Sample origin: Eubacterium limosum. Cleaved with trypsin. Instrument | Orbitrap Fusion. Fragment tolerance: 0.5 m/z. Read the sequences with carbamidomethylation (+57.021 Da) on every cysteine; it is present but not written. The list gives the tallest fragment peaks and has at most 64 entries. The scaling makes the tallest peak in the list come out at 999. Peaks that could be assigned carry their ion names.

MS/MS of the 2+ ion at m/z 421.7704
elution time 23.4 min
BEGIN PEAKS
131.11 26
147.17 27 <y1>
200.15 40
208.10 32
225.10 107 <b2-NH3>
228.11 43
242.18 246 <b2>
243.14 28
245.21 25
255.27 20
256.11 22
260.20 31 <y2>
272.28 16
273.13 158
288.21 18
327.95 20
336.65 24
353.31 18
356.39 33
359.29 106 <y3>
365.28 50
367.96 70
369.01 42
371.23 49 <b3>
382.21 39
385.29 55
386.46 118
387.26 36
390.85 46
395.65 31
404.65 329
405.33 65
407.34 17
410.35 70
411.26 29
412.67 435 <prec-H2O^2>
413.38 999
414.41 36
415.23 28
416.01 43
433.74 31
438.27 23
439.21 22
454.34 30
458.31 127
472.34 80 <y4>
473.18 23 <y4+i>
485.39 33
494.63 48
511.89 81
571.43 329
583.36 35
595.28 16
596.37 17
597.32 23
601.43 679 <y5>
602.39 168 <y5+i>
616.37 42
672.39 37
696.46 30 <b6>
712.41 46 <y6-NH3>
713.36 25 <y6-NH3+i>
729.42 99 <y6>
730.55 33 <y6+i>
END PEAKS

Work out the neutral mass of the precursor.
The neutral mass is 841.526 Da, from (m/z − 1.00728) × 2.

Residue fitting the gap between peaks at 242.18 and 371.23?
A gap of 129.05 fits glutamate (E), residue mass 129.04.

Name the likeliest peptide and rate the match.
LQEIVLK
Est. probability: 0.99

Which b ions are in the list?
b2, b3 and b6.

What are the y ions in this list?
y1, y2, y3, y4, y5 and y6.

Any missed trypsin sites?
Count: 0.